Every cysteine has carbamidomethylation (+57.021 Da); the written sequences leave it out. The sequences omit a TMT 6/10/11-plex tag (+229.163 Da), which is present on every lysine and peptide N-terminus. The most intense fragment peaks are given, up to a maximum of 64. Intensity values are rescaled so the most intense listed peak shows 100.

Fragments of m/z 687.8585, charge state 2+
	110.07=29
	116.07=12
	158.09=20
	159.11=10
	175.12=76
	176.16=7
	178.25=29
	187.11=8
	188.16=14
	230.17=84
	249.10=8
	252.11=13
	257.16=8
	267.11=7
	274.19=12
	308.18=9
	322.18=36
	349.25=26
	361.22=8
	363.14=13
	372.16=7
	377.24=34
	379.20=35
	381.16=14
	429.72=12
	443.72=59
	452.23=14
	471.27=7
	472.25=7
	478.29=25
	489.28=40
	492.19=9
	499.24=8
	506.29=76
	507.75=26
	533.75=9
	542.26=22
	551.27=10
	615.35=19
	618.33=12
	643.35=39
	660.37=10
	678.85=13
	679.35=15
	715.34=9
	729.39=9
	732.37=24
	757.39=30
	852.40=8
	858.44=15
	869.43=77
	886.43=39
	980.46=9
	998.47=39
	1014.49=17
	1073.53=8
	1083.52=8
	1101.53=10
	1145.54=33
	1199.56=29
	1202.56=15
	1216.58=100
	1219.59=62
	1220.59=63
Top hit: FEHNEQSVR
Confidence in the match: 99%
PTMs: only the fixed ones | Molecular formula: C56[13C]4H92N17[15N]O19 | Calculated mass: 1373.6891 Da | Error: +9.7 ppm | Explained intensity: 70% | Bonds covered: 8 of 8 | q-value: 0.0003 | From protein: Deoxyguanosinetriphosphate triphosphohydrolase (Dhaf_4219, B8FTY4) | Protein positions: 130-138 | Protein's organism: Desulfitobacterium hafniense | Observed mass: 1373.702 Da | Order not fixed by the main ion series: none
Peak annotations: immonium H (110.07) | y1-NH3 (158.09) | int. SV-CO (159.11) | y1 (175.12) | int. SV (187.11) | whole tag (230.17) | int. EH-H2O (249.10) | int. HN (252.11) | y2-NH3 (257.16) | int. EH (267.11) | y2 (274.19) | a1 (349.25) | y3 (361.22) | int. EHN-H2O (363.14) | int. NEQ (372.16) | b1 (377.24) | b4^2 (379.20) | int. EHN (381.16) | b5^2 (443.72) | y4-H2O (471.27) | y4-NH3 (472.25) | a2 (478.29) | y4 (489.28) | b6-NH3^2 (499.24) | b2 (506.29) | b6^2 (507.75) | b7-H2O^2 (542.26) | b7^2 (551.27) | a3 (615.35) | y5 (618.33) | b3 (643.35) | parent-H2O^2 (678.85) | parent-NH3^2 (679.35) | y6-NH3 (715.34) | a4 (729.39) | y6 (732.37) | b4 (757.39) | y7-NH3 (852.40) | a5 (858.44) | y7 (869.43) | b5 (886.43) | y8-H2O (980.46) | y8 (998.47) | b6 (1014.49) | a7 (1073.53) | b7-H2O (1083.52) | b7 (1101.53)

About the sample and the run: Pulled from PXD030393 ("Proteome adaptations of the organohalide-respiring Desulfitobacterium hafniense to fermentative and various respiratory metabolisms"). The sample material stems from Desulfitobacterium hafniense DCB-2. For digestion, trypsin was used. The spectra come from Orbitrap Fusion Lumos, and fragmentation was by HCD.